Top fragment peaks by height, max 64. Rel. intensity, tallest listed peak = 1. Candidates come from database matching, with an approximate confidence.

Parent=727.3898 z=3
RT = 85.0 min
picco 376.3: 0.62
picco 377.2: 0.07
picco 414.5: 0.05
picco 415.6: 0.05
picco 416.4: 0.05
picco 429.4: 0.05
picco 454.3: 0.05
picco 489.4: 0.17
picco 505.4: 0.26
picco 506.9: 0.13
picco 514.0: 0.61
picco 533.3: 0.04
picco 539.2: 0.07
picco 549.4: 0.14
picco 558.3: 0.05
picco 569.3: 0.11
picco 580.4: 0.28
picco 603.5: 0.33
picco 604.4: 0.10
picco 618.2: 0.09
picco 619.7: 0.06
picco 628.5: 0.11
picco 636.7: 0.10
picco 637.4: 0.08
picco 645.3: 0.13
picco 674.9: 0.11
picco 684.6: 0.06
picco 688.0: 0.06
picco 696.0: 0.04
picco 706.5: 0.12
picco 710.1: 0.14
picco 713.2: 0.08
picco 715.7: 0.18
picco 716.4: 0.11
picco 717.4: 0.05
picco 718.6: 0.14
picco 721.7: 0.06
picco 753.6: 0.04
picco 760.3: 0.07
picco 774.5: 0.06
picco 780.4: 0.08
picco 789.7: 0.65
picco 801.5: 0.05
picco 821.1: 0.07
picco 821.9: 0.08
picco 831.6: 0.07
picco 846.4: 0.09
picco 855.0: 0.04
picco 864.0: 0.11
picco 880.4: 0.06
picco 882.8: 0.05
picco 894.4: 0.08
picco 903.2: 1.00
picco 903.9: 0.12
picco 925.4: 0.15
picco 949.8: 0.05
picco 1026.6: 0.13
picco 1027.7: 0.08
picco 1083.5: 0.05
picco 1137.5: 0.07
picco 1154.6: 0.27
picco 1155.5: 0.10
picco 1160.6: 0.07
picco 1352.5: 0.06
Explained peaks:
ion	m/z
y_1+	376.3
y_2+	489.4
y_3+	603.5
y_4+	716.4
y_7+	1026.6
y_7++	514.0
y_8++	549.4
y_10++	628.5
y_11++	710.1
y_12++	753.6
y_14++	864.0
b_6+	618.2
b_9+	925.4
b_11+	1083.5
b_12+	1154.6
b_16++	789.7
b_17++	846.4
b_18++	903.2
b_9-H2O++	454.3
b_11-H2O++	533.3
b_16-H2O++	780.4
y_1+ iso1	377.2
y_3+ iso1	604.4
y_4+ iso1	717.4
y_7+ iso1	1027.7
b_12+ iso1	1155.5
Peptide: TGAPQYGSYGTAPVNLNIK(+229.16) [almost certain, 99%]
Precursor error: -0.0 ppm | Matched intensity: 62% | Cleavages seen: 11 of 18 | Protein match: Pre-mRNA 3'-end-processing factor FIP1 (FIP1L1, Q6UN15) | Position in protein: 105-123 | Taxon: Homo sapiens | Observed mass: 2179.148 Da

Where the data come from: Source organism: Homo sapiens. Sample details: fraction: 2. Digestion was done with trypsin. MS instrument: Orbitrap Fusion Lumos | fragmentation: CID. Fragment tolerance: 0.5 m/z.